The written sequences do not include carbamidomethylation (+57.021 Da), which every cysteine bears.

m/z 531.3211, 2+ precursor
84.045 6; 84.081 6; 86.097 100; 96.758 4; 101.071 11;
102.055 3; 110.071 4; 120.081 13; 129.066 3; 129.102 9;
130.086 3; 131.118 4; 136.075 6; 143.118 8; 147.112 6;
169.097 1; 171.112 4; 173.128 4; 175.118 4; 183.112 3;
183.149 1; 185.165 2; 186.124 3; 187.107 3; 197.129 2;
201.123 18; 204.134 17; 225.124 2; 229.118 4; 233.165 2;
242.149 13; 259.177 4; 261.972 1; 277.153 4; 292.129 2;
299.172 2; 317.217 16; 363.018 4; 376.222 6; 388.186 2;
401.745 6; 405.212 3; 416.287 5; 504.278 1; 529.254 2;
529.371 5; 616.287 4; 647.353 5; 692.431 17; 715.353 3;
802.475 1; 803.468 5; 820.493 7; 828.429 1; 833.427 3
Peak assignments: 147.112 y1 +K; 204.134 y2 +G; 317.217 y3 +I; 416.287 y4 +V; 529.371 y5 +L; 692.431 y6 +Y; 820.493 y7 +Q; 129.066 b2 +AG; 242.149 b3 +L; 129.102 y1-18; 130.086 y1-17; 186.124 y2-18; 187.107 y2-17; 803.468 y7-17; 101.071 a2; 143.118 int(GL-28); 171.112 int(GL); 277.153 int(YL); 292.129 int(QY); 299.172 int(GLQ); 376.222 int(YLV); 405.212 int(LQY); 504.278 int(QYLV); 84.045 immonium Q-17; 84.081 immonium K-17; 86.097 immonium L/I; 136.075 immonium Y
Best match: AGLQYLVIGK (0.99)
Monoisotopic mass: 1060.6281 Da
Explained intensity: 72%
Bonds covered: 8 of 9
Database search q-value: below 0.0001
Neutral mass: 1060.628 Da

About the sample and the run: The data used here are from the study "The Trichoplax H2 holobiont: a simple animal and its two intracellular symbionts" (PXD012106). The sample was prepared from Trichoplax sp. H2. Sample conditions: material: whole animals. Cleavage enzyme: trypsin. The instrument was Q Exactive, and the fragmentation method was HCD.